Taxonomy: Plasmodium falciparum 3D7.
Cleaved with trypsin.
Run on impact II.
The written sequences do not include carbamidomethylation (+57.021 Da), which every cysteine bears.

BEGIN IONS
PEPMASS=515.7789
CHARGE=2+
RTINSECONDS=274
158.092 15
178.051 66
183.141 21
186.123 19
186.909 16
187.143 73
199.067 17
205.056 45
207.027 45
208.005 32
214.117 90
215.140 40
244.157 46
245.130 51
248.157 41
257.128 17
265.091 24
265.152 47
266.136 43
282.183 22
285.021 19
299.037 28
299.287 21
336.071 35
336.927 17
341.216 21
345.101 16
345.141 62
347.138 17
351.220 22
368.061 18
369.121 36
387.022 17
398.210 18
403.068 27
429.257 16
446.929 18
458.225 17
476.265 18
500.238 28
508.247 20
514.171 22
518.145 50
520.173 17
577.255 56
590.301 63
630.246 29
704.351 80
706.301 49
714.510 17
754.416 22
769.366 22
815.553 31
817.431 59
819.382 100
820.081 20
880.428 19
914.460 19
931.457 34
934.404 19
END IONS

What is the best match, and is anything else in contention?
1) VNINNDITK, 98%

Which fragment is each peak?
186.123 is a2+ | 214.117 is b2+ | 248.157 is y2+ | 476.265 is y4+ | 590.301 is y5+ | 704.351 is y6+ | 817.431 is y7+ | 914.460 is y8-NH3+ | 931.457 is y8+

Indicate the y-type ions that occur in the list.
y2, y4, y5, y6, y7 and y8.